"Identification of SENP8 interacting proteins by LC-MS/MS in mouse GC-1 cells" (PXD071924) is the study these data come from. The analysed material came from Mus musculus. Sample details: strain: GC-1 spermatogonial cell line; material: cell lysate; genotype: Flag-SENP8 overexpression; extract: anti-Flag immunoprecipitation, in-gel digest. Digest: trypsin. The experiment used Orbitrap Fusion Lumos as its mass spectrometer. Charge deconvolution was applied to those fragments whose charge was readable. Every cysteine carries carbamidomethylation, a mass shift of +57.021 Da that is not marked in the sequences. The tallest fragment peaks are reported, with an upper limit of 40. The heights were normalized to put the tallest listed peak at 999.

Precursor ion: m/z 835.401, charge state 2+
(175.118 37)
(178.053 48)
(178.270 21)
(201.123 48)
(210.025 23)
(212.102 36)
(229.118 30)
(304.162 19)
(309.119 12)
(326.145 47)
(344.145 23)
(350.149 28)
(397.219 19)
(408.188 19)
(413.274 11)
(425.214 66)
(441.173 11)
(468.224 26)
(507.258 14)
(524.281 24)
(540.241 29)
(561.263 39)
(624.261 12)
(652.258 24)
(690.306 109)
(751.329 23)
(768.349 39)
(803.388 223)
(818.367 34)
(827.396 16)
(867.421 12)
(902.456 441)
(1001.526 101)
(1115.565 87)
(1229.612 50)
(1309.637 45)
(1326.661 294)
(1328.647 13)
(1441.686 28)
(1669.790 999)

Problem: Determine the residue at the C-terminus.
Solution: Arginine (R)

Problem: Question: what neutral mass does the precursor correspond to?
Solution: The expression (m/z − 1.00728) × 2 evaluates to 1668.787 Da.

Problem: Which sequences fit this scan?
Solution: DLDPNNVVIEQEER
How sure: confident

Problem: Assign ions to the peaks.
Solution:
mz,ion
1669.790,p
902.456,y7
1326.661,y11
803.388,y6
690.306,y5
1001.526,y8
1115.565,y9
425.214,internal-PNNV
1229.612,y10
201.123,a2
326.145,internal-PNN
1309.637,y11-NH3
561.263,y4
768.349,b7
175.118,y1
212.102,internal-PN
229.118,b2
1441.686,y12
652.258,b6-NH3
524.281,internal-PNNVV
344.145,b3
751.329,b7-NH3
304.162,y2
867.421,b8
441.173,internal-DPNN

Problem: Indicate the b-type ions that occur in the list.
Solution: b2, b3, b7 and b8.